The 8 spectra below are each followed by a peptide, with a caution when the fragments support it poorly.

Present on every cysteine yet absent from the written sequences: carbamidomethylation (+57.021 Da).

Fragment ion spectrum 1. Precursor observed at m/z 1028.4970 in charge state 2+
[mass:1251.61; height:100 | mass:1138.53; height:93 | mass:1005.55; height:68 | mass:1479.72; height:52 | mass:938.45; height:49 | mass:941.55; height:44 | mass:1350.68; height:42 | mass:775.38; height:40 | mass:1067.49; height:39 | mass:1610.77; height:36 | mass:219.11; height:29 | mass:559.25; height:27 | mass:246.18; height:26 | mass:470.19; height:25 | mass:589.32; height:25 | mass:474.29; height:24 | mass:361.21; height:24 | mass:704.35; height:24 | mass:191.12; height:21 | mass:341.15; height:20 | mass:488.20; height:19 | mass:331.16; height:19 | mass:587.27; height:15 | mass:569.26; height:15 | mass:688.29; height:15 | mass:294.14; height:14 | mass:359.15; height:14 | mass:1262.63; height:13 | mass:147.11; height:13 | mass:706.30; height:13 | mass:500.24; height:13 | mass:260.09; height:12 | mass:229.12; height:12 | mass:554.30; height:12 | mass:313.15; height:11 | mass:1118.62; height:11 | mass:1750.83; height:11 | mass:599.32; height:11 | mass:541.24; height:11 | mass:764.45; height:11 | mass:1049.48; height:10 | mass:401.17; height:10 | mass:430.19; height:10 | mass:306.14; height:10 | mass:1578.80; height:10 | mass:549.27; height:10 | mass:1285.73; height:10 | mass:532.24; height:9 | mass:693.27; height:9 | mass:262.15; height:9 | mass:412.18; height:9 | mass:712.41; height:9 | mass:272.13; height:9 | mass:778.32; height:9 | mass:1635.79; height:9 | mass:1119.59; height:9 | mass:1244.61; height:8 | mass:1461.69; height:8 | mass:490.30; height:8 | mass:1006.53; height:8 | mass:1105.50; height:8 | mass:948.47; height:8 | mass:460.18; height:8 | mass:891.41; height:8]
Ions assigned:
y1: 147.11
a2: 191.12
b2: 219.11
internal VE: 229.12
y2: 246.18
internal SN(deam)G: 260.09
internal N(deam)GV: 272.13
b3: 306.14
internal SN(deam)GV: 359.15
y3: 361.21
internal N(deam)GVE: 401.17
y4: 474.29
b6-H2O: 559.25
y5: 589.32
b7-H2O: 688.29
y6: 704.35
b7: 706.30
y7: 775.38
y8: 938.45
y9-H2O: 1049.48
y9: 1067.49
y10: 1138.53
y11: 1251.61
y12: 1350.68
y13: 1479.72
y14: 1578.80
y16: 1750.83
What it could be:
- FASN(deam)GVEVLAEYADDIDVK (90%)
Modifications: deamidation on N4 | Theoretical neutral mass: 2054.9684 Da | Intensity explained: 59% | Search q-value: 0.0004

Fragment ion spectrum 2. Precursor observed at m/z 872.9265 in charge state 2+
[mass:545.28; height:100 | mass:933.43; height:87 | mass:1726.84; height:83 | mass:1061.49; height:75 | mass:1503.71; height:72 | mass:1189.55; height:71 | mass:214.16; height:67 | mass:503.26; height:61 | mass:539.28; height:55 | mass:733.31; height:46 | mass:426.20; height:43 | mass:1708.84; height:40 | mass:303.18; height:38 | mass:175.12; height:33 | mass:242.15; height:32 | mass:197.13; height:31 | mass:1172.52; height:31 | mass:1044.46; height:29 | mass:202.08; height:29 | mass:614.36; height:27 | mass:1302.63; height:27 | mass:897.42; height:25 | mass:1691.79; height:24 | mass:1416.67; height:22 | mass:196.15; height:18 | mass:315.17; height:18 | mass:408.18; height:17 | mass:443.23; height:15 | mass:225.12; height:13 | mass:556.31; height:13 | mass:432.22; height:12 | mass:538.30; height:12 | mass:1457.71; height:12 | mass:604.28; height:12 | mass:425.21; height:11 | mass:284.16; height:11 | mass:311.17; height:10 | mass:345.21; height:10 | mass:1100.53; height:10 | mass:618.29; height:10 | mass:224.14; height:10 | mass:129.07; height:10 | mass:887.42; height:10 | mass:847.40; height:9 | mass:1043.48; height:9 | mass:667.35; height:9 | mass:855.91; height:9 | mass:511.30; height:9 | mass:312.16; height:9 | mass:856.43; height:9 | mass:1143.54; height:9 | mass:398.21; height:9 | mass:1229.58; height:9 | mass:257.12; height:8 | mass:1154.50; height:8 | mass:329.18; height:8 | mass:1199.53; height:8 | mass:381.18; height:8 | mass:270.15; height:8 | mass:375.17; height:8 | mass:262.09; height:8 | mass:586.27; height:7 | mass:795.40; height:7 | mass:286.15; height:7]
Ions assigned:
y1: 175.12
internal SN: 202.08
a2: 214.16
b2-H2O: 224.14
b2-NH3: 225.12
b2: 242.15
internal QQ: 257.12
y2-NH3: 286.15
y2: 303.18
b3-H2O: 311.17
b3-NH3: 312.16
internal ISN: 315.17
b3: 329.18
b4-H2O: 425.21
b4-NH3: 426.20
y3: 432.22
b4: 443.23
y4: 503.26
b5-H2O: 538.30
b5-NH3: 539.28
b5: 556.31
y10-H2O++: 586.27
y5: 618.29
b6-NH3: 667.35
y6: 733.31
b7-NH3: 795.40
y8: 933.43
y9-H2O: 1043.48
y9-NH3: 1044.46
y9: 1061.49
y10-NH3: 1172.52
y10: 1189.55
y11: 1302.63
y12: 1416.67
y13: 1503.71
What it could be:
- QISNLQQSIS(fo)DAEQR (90%)
Modifications: formylation on S10 | Theoretical neutral mass: 1743.8388 Da | Intensity explained: 65% | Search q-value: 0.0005

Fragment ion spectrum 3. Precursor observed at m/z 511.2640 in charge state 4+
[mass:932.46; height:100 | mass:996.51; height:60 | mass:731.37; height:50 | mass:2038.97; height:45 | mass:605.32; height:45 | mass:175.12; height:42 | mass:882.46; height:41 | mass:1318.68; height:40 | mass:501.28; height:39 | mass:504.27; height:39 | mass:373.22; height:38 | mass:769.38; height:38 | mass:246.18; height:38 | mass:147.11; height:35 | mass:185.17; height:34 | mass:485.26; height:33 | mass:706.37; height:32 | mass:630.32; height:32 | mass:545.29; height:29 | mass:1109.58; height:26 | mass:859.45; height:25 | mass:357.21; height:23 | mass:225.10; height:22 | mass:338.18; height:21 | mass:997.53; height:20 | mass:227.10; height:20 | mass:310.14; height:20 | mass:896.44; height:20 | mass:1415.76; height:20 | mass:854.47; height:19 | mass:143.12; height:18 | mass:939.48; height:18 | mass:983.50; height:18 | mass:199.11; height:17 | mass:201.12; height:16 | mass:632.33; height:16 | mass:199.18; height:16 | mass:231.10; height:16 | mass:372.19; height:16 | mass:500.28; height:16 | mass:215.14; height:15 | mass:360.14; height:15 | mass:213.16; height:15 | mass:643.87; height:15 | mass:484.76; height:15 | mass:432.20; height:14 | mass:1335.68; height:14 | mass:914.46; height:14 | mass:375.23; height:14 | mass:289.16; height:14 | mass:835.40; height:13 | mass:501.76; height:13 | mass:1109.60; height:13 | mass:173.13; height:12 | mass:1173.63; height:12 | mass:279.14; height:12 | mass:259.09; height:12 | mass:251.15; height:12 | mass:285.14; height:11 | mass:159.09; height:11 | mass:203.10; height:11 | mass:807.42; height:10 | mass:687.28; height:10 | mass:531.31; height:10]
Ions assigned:
y1: 147.11
y2: 246.18
internal LSH: 338.18
y3-H2O: 357.21
internal TEE: 360.14
y3: 375.23
internal FFH: 432.20
y4: 504.27
internal HIFF: 545.29
y5: 605.32
b17+++: 632.33
internal PETTEE: 687.28
y6: 706.37
b14++: 769.38
y7: 835.40
b8: 859.45
y8-H2O: 914.46
y8: 932.46
y17-H2O++: 983.50
b9: 996.51
b10: 1109.58
b12: 1335.68
What it could be:
- GGLSHIFFHLPETTEEVK with an M+1 precursor (99%)
Modifications: none | Theoretical neutral mass: 2040.0316 Da | Intensity explained: 42% | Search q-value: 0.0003

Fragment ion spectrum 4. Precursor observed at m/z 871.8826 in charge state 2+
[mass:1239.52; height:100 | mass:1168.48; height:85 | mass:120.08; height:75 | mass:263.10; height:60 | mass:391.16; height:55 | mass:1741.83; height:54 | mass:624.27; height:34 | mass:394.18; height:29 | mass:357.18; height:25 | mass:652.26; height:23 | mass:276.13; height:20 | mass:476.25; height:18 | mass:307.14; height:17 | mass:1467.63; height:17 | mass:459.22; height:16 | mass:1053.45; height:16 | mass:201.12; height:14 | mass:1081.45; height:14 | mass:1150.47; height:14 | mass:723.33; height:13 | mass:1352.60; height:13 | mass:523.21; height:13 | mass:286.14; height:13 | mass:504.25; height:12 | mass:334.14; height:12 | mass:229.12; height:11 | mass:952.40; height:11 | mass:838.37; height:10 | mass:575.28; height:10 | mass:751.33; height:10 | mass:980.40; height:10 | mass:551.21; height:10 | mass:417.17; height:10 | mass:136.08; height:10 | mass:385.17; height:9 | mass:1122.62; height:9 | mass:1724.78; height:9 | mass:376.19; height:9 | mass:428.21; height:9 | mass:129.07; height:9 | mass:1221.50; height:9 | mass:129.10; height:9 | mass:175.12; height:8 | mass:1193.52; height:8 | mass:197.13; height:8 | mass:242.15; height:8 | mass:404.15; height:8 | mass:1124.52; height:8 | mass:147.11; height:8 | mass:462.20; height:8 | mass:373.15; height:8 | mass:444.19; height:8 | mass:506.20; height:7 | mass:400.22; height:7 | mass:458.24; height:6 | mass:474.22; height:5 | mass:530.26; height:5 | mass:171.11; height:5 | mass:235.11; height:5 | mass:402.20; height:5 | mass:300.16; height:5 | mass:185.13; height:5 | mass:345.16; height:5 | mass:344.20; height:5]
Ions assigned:
immonium F: 120.08
b2: 129.07
y1-H2O: 129.10
y1: 147.11
internal LA: 185.13
internal VT: 201.12
internal DL: 229.12
internal FD-CO: 235.11
internal FD: 263.10
b3: 276.13
internal DLA: 300.16
y2: 307.14
internal AFD: 334.14
b4-H2O: 373.15
internal FDL: 376.19
b4: 391.16
y3: 394.18
a5: 476.25
b5: 504.25
b6: 575.28
y5: 624.27
y6: 723.33
y7: 838.37
y8: 952.40
y9: 1053.45
y10-H2O: 1150.47
y10: 1168.48
y11-H2O: 1221.50
y11: 1239.52
y12: 1352.60
y13: 1467.63
What it could be:
- GAFDLAS(fo)TNDVTESCK (55%)
- GAFDLAST(fo)NDVTESCK (30%)
- none of these (15%)
Positional isomers that this scan does not fully resolve.

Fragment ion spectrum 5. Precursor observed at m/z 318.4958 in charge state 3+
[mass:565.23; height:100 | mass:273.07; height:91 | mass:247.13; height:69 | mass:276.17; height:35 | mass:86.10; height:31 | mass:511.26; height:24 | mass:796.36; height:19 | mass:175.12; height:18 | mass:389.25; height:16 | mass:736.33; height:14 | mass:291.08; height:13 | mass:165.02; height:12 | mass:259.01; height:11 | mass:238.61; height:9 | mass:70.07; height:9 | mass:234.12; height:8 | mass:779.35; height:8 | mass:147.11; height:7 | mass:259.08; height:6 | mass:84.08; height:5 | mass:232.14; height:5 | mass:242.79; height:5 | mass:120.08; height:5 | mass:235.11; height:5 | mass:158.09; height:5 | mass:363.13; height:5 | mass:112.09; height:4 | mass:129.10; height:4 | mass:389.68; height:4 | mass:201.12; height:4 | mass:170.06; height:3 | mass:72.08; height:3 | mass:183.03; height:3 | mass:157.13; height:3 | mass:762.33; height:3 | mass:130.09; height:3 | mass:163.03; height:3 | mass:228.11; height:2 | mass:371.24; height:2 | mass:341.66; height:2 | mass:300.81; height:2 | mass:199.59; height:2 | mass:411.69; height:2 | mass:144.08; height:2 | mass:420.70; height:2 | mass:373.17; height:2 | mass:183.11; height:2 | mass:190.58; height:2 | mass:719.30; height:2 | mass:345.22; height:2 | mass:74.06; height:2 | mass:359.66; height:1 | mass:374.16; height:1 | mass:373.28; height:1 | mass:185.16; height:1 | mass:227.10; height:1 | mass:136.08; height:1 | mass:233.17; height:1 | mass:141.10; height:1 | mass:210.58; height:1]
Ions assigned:
immonium T: 74.06
immonium L/I: 86.10
immonium R-NH3: 112.09
y1-NH3: 158.09
y1: 175.12
y6+++: 242.79
y2: 276.17
y3-H2O: 371.24
y3: 389.25
y7-H2O++: 411.69
y7++: 420.70
b5: 565.23
b7-NH3: 762.33
What it could be:
- LNALDLTR with a calcium ion in place of two protons (+37.947 Da) (unlocalised) (90%)

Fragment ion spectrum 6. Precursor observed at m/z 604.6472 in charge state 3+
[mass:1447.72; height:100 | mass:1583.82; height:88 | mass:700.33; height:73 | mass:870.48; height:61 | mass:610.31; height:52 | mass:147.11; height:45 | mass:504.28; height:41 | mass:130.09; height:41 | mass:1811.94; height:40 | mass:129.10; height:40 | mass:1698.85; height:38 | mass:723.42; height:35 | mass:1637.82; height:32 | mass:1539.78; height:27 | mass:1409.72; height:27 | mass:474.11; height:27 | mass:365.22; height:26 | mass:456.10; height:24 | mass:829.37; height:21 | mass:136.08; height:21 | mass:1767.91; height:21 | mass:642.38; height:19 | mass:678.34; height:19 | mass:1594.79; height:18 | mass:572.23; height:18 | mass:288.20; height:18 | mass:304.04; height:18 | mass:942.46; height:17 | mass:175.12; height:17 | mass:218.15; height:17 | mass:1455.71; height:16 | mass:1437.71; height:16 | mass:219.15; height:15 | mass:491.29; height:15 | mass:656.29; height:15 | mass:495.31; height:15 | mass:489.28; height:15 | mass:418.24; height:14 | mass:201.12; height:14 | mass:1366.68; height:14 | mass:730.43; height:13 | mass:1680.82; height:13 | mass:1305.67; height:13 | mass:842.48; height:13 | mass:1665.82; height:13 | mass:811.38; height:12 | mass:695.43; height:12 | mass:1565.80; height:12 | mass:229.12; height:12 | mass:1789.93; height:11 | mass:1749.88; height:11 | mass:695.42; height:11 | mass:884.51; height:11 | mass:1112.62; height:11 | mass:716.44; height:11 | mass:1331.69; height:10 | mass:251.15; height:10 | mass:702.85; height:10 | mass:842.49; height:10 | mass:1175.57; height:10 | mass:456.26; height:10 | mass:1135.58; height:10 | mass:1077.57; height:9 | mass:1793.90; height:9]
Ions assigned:
y1-H2O: 129.10
y1-NH3: 130.09
y1: 147.11
a2: 201.12
y2: 218.15
b2: 229.12
y3: 365.22
b4: 456.26
y6: 678.34
a7: 695.42
b7: 723.42
y7: 829.37
a8: 842.49
b8: 870.48
y8: 942.46
b13: 1447.72
y14-H2O: 1565.80
y14: 1583.82
b14: 1594.79
a15: 1637.82
b15: 1665.82
y15-H2O: 1680.82
y15: 1698.85
prec: 1811.94
What it could be:
- LDARPGLFLEPTDFAK with a sodium ion in place of a proton (+21.982 Da) (unlocalised) (90%)

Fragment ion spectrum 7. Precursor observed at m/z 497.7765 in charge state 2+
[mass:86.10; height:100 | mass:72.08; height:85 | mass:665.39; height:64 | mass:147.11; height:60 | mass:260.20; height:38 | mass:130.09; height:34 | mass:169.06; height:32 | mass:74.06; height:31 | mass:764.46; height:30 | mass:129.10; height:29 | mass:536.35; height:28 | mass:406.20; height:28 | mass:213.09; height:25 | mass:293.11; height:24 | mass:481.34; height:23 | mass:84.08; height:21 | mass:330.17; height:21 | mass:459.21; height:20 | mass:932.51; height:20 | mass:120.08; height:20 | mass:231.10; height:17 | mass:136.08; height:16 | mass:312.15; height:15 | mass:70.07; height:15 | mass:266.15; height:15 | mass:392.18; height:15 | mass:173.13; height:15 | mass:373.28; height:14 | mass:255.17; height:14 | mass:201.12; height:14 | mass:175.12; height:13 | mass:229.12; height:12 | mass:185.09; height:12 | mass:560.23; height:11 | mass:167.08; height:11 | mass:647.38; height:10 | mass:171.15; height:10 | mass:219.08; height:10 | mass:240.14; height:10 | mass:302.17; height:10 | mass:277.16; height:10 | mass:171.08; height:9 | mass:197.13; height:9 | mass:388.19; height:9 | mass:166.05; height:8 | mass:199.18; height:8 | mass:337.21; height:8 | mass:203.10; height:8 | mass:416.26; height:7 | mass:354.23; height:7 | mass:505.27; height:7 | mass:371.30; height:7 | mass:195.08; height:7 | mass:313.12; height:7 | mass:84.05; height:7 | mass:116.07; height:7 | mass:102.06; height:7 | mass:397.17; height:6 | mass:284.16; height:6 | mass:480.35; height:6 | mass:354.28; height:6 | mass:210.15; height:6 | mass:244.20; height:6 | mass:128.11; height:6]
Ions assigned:
immonium V: 72.08
immonium T: 74.06
immonium E-H2O: 84.05
immonium K-NH3: 84.08
immonium L/I: 86.10
a1: 102.06
y1-H2O: 129.10
y1-NH3: 130.09
immonium Y: 136.08
y1: 147.11
internal TV-CO: 173.13
internal TV: 201.12
a2: 203.10
b2-H2O: 213.09
internal VE: 229.12
b2: 231.10
y2: 260.20
internal YL: 277.16
internal EY: 293.11
a3: 302.17
b3-H2O: 312.15
b3: 330.17
y3: 373.28
internal EYL-H2O: 388.19
internal VEY: 392.18
internal EYL: 406.20
b4: 459.21
internal VEYL: 505.27
y4: 536.35
y5-H2O: 647.38
y5: 665.39
y6: 764.46
What it could be:
- (fo)-TTVEYLIK (80%)
- TT(fo)VEYLIK (10%)
- none of these (10%)
Positional isomers that this scan does not fully resolve.

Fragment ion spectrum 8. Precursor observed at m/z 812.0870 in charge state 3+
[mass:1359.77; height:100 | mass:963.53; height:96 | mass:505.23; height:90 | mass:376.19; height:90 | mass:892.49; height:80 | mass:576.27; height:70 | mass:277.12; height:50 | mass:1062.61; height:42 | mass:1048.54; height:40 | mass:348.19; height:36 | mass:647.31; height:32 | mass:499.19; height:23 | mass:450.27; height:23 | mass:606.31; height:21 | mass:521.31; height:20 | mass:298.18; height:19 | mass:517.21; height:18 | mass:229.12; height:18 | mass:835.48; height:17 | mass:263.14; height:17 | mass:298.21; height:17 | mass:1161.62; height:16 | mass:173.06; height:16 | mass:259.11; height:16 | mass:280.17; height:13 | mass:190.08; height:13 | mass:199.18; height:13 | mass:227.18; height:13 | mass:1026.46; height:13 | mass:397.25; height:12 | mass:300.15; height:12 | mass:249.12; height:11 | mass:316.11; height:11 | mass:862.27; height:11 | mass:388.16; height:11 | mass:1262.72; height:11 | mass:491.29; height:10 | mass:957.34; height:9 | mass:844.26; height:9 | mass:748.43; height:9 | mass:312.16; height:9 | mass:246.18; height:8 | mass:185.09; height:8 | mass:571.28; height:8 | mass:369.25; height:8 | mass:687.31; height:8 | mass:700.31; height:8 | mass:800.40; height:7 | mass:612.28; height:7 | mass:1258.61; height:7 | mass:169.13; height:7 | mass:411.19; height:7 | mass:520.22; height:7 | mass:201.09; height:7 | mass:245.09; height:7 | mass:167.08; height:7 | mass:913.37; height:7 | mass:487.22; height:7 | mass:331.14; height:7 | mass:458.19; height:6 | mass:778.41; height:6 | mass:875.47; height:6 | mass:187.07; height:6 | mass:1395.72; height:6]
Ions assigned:
internal PS-H2O: 167.08
internal PS: 185.09
internal EG: 187.07
internal EA: 201.09
internal VE: 229.12
y2: 246.18
a2: 249.12
b2-H2O: 259.11
b2: 277.12
internal LPS-H2O: 280.17
internal LPS: 298.18
internal VEA: 300.15
internal EGE: 316.11
a3: 348.19
b3: 376.19
internal PSLV: 397.25
y4: 450.27
b4-H2O: 487.22
b4: 505.23
y5: 521.31
b5: 576.27
b6: 647.31
y7: 748.43
y8: 835.48
y9-NH3: 875.47
y9: 892.49
y10: 963.53
y13: 1262.72
y14: 1359.77
What it could be:
- (fo)-TFVEAAEGELPSLVAGSNIAGFVK (90%)
Modifications: formylation on the N-terminus | Theoretical neutral mass: 2433.2428 Da | Intensity explained: 67% | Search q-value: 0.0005

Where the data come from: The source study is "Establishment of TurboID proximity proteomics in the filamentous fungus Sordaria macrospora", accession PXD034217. Organism of origin: Sordaria macrospora. The study establishes TurboID-based proximity labeling (BioID) in the filamentous fungus Sordaria macrospora, using the STRIPAK complex interactor SCI1 as bait. Four biological replicates of a deletion strain complemented with SCI1-TurboID and four of a control strain expressing free TurboID were biotin-boosted, and biotinylated proteins were affinity-enriched and quantified label-free. Digestion protease: trypsin. The mass spectrometer used for acquisition was Q Exactive HF. Processing: isotope clusters collapsed and converted to charge 1; other peaks left as measured.